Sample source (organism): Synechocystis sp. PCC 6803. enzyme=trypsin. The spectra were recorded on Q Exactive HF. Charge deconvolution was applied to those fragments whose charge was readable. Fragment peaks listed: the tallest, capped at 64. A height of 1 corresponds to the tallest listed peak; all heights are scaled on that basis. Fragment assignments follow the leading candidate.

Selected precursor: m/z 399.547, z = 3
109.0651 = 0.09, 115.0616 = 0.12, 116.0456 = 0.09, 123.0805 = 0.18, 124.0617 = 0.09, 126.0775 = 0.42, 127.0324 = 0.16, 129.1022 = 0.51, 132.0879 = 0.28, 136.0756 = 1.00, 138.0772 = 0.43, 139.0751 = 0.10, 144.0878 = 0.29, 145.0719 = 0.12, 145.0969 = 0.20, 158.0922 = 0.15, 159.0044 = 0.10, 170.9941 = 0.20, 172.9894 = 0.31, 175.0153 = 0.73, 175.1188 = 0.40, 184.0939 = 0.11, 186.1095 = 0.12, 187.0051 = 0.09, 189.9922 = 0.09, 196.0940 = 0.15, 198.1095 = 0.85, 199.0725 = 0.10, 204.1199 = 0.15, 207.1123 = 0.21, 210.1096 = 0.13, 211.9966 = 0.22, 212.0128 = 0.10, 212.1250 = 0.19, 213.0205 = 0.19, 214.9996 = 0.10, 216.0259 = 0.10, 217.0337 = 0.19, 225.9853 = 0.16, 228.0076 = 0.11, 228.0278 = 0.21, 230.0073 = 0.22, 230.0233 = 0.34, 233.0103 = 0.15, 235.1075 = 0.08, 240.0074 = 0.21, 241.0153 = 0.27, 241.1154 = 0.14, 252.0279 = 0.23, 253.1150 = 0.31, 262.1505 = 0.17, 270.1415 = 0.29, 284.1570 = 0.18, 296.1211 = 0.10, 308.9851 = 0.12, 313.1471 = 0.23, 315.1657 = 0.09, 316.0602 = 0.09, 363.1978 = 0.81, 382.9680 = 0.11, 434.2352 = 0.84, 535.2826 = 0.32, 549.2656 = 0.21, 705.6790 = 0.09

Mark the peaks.
175.1188: y1, 262.1505: y2, 434.2352: y4, 535.2826: y5, 235.1075: b2, 363.1978: b3, 549.2656: b5, 158.0922: y1-NH3, 207.1123: a2, 315.1657: internal KGE, 136.0756: immonium Y

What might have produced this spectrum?
YAKGELTATSR (99%)